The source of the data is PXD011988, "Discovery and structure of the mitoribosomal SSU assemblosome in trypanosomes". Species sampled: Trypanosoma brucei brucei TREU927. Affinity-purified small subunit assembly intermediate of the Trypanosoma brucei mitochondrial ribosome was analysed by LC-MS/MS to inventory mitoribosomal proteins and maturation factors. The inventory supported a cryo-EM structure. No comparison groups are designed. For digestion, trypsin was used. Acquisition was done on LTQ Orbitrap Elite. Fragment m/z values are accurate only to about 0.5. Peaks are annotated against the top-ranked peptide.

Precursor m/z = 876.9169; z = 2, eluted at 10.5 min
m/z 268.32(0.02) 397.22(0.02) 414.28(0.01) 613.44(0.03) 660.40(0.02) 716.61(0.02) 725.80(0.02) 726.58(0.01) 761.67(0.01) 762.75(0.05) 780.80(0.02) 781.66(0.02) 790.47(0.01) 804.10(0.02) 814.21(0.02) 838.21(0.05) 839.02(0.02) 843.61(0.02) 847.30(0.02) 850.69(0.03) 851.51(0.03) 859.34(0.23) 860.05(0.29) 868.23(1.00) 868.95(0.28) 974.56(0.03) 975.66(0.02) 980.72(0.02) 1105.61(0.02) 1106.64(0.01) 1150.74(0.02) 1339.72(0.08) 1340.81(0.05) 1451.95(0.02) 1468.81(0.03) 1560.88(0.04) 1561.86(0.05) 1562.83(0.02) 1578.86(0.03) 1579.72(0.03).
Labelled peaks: y5 (613.44) | y8 +SNC[+57.0215] (974.56) | y9 +M (1105.61) | y11 +PH (1339.72) | y12 +E (1468.81) | b3 +QRE (414.28) | b8 (980.72) | b13 (1578.86) | y13-H2O++ (804.10) | b13-H2O (1560.88) | b13-NH3 (1561.86) | precursor-H2O++ (868.23) | y8 iso1 (975.66) | y9 iso1 (1106.64) | y11 iso1 (1340.81) | b13-NH3 iso1 (1562.83) | b13 iso1 (1579.72)
Ranking:
1. QREPHMSNC[+57.0215]PVLER - confident, 99%
Calculated monoisotopic mass: 1751.8196 Da
Intensity explained: 55%
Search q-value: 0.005
Organism: Trypanosoma brucei
Measured neutral mass: 1751.819 Da
Residues whose order the peaks leave open: Q1-R2, P4-H5, S7-N8, P10-E13